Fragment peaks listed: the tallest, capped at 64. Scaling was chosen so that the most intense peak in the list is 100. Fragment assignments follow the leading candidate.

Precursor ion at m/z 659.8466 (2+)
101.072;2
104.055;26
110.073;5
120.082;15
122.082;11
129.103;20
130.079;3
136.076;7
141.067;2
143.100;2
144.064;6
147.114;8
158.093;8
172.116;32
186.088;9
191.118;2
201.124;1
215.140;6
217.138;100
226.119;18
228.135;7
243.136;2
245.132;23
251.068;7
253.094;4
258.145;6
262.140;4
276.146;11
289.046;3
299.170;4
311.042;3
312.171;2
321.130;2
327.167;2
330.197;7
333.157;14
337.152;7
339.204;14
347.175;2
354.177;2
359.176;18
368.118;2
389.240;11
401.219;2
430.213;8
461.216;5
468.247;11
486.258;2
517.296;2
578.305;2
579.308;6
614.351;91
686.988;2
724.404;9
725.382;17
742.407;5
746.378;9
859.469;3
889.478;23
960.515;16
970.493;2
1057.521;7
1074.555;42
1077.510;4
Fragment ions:
147.114 y1+ +K
389.240 y3+ +IE
517.296 y4+ +Q
614.351 y5+ +P
742.407 y6+ +Q
889.478 y7+ +F
960.515 y8+ +A
1074.555 y9+ +N
245.132 b2+ +MI
359.176 b3+ +N
430.213 b4+ +A
129.103 y1-H2O+
258.145 y2-H2O+
299.170 y5-NH3++
724.404 y6-H2O+
725.382 y6-NH3+
1057.521 y9-NH3+
217.138 a2+
158.093 int. NA-CO
186.088 int. NA
215.140 int. IE-CO
226.119 int. QP
228.135 int. IN
243.136 int. IE
333.157 int. NAF
339.204 int. PQI
354.177 int. QPQ
461.216 int. NAFQ
468.247 int. PQIE
101.072 Q immonium
104.055 M immonium
120.082 F immonium
Plausible peptides:
1. MINAFQPQIEK | 0.99
Calculated mass: 1317.6751 Da
Explained intensity: 77%
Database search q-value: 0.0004
Organism: Paramecium tetraurelia

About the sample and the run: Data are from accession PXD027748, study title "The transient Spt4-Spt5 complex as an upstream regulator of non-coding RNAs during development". The sample was obtained from Paramecium tetraurelia. Anti-FLAG M2 agarose immunoprecipitation from whole-cell lysates, glycine or 3xFLAG peptide elution; TCEP reduction, MMTS blocking, trypsin digestion; nanoACQUITY RP-18 nano-LC, 160 min ACN gradient, Q Exactive data-dependent MS/MS. Sample details: material: whole-cell extract; time: beginning of sexual cycle (meiosis); medium: WGP medium, then starved; extract: anti-FLAG immunoprecipitate. The protein sample was treated with trypsin for digestion. Instrument = Q Exactive.